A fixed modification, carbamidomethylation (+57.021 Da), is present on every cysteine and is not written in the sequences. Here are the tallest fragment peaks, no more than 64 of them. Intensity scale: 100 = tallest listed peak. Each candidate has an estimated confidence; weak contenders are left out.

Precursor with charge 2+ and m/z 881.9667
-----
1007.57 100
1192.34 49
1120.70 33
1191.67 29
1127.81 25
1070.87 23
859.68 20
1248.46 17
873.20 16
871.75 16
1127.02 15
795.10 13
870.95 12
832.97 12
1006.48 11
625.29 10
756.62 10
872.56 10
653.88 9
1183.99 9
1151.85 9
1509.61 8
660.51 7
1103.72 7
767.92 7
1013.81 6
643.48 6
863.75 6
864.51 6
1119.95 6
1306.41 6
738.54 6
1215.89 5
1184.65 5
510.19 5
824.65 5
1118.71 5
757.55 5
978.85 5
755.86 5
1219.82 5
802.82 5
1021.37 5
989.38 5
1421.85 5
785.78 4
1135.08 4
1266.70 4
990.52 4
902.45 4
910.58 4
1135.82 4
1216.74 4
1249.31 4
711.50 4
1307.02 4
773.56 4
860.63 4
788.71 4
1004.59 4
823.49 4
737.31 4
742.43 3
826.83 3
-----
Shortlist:
1. DLLDSVLPHLYNETK[Label:13C(6)] | confident
Modified residues: a heavy SILAC label on K15; Monoisotopic mass: 1761.9244 Da; Error: -3.2 ppm; Cleavages seen: 11 of 14; Protein: Cullin-associated NEDD8-dissociated protein 1 (Cand1, Q6ZQ38); Residues: 1043-1057
Marked peaks: 660.51: y5 | 773.56: y6 | 910.58: y7 | 1007.57: y8 | 1120.70: y9 | 1219.82: y10 | 653.88: y11^2 | 1421.85: y12 | 711.50: y12^2 | 824.65: y14^2 | 756.62: b7 | 1266.70: b11 | 1509.61: b13 | 625.29: b6-H2O | 738.54: b7-H2O | 873.20: precursor-H2O^2 | 757.55: b7 iso1

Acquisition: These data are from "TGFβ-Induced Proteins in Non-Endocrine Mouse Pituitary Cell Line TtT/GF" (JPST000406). The biological material was derived from Mus musculus. The sample: strain: TtT/GF; material: cultured cells; silac mix: vehicle (light) and TGFβ (heavy); fraction: fraction 3. Digest: trypsin. Spectra from LTQ Orbitrap. Fragment tolerance: 0.5 m/z.